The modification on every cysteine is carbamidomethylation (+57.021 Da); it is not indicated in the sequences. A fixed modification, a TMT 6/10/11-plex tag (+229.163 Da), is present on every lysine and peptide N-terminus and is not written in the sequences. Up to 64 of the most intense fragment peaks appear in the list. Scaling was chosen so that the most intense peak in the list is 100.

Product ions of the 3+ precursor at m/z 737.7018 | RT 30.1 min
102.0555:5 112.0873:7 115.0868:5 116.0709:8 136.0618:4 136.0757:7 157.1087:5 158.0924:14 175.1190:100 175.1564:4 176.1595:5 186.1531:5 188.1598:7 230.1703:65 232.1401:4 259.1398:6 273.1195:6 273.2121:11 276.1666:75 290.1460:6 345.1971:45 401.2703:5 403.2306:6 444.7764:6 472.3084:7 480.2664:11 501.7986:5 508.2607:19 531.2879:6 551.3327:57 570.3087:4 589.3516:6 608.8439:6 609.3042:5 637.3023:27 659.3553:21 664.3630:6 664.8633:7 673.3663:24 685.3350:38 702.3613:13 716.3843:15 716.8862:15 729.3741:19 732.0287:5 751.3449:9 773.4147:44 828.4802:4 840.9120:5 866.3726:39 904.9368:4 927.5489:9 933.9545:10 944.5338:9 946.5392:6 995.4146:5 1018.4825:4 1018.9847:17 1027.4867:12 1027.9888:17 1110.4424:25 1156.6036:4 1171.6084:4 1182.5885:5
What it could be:
1) DYENDEDVNKQLDR (99%)
PTMs: only the fixed ones | Precursor mass error: -1.0 ppm | Matched intensity: 59% | Cleavages seen: 13 of 13 | Species: Mus musculus | Neutral mass: 2210.084 Da
Fragment ions: y1 (175.12), whole tag (230.17), y7²⁺ (551.33), b1 (345.20), b5 (866.37), b3 (637.30), b7 (1110.44), y9²⁺ (673.37), b2 (508.26), b13²⁺ (1018.98), y1-NH3 (158.09), a2 (480.27), y13²⁺ (933.95), b4 (751.34), imm. R-NH3 (112.09), int. NK (472.31), y9-H2O²⁺ isotope (664.86), imm. Y (136.08), y4 (531.29), y9-H2O²⁺ (664.36), y2-NH3 (273.12), y5²⁺ (444.78), y3 (403.23), y2 (290.15), y8²⁺ (608.84), b6 (995.41), b10²⁺ (840.91), p-NH3³⁺ (732.03), imm. E (102.06), y1-H2O (157.11), a3 (609.30), y6²⁺ (501.80), b11²⁺ (904.94)

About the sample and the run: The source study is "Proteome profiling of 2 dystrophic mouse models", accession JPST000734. This sample is of Mus musculus origin. Sample conditions: strain: C57BL/6 background; material: tibialis anterior muscle; health: mixed: healthy and Duchenne muscular dystrophy models; multiplexed genotypes: wild type, mdx, mdx52 (3 mice each); fraction: IEF fraction 13. Protein digestion was performed with trypsin. The peptide ions were fragmented by HCD; the mass spectrometer was Q Exactive.